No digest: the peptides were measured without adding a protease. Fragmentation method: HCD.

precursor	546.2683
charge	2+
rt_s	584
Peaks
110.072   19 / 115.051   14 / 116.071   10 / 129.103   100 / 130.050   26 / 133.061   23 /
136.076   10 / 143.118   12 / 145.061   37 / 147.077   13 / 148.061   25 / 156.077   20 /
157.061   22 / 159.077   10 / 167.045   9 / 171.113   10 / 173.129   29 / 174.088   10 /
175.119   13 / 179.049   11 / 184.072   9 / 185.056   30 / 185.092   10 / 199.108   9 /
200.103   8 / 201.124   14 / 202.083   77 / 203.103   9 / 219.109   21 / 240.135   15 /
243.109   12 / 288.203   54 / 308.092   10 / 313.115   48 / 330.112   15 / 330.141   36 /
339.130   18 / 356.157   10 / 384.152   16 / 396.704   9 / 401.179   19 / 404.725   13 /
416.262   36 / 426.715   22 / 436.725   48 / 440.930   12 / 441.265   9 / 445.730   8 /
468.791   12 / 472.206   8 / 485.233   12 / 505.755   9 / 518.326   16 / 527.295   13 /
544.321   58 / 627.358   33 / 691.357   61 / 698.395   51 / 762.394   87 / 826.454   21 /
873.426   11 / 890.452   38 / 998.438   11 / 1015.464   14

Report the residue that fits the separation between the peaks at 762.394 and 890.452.
The residue mass of glutamine (Q) is 128.059, which matches the gap of 128.058.

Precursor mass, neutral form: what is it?
The neutral mass is 1090.522 Da, from (m/z − 1.00728) × 2.

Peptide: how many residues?
It has 9 residues.

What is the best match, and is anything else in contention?
SNQAM[+15.9949]QQRL, probability 99%

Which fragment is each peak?
m/z 762.394: y6
m/z 202.083: b2
m/z 691.357: y5
m/z 544.321: y4
m/z 288.203: y2
m/z 698.395: y6-CH4SO
m/z 313.115: b3-NH3
m/z 890.452: y7
m/z 416.262: y3
m/z 330.141: b3
m/z 627.358: y5-CH4SO
m/z 185.056: b2-NH3
m/z 826.454: y7-CH4SO
m/z 401.179: b4
m/z 384.152: b4-NH3
m/z 527.295: y4-NH3
m/z 243.109: internal NQ
m/z 873.426: y7-NH3
m/z 174.088: a2
m/z 184.072: b2-H2O
m/z 445.730: y7++
m/z 200.103: internal QA
m/z 472.206: b8-NH3++

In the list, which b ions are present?
b2, b3 and b4.

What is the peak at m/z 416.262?
The signal at m/z 416.262 corresponds to y3, namely the last 3 residues (QRL), charge 1+.

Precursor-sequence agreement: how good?
m/z (calc) = 546.2667; error = +2.8 ppm.